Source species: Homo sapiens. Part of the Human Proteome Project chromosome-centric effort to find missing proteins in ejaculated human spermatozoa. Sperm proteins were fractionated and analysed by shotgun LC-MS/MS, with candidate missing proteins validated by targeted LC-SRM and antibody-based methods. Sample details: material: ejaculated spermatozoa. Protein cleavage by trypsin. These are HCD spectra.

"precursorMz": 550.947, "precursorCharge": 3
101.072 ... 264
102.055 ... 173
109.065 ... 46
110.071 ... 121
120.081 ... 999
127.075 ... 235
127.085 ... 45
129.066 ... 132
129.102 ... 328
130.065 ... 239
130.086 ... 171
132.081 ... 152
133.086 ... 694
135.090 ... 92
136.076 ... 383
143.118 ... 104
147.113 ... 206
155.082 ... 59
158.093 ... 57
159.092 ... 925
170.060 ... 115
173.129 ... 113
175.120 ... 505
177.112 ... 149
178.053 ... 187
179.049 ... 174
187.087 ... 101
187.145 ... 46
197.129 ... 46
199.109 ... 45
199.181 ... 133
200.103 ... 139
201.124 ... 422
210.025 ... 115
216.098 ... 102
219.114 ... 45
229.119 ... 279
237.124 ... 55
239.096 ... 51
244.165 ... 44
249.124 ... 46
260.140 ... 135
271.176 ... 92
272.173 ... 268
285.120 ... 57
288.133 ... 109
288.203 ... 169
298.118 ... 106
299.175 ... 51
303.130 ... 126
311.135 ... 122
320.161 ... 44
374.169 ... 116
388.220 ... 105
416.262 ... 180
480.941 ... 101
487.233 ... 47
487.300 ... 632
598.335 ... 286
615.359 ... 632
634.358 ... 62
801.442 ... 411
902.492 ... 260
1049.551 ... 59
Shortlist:
1. VESSQAFTWQAQLR (confidence 99%)
Elemental formula: C73H111N21O23; Protein: Dynein axonemal heavy chain 17 (DNAH17, Q9UFH2); Position in protein: 1775-1788; Organism: Homo sapiens; Precursor neutral mass: 1649.819 Da
Peak labels: y1 175.120; y2 288.203; y3 416.262; y4 487.300; y5 615.359; y6 801.442; y7 902.492; y8 1049.551; b2 229.119; y1-17 158.093; y2-17 271.176; y5-17 598.335; a2 201.124; QA internal 200.103; SQ internal 216.098; AF internal 219.114; FT internal 249.124; TW-28 internal 260.140; SSQ-18 internal 285.120; TW internal 288.133; SSQ internal 303.130; AFT internal 320.161; SSQA internal 374.169; TWQA internal 487.233; imm Q 101.072; imm E 102.055; imm F 120.081; imm W 159.092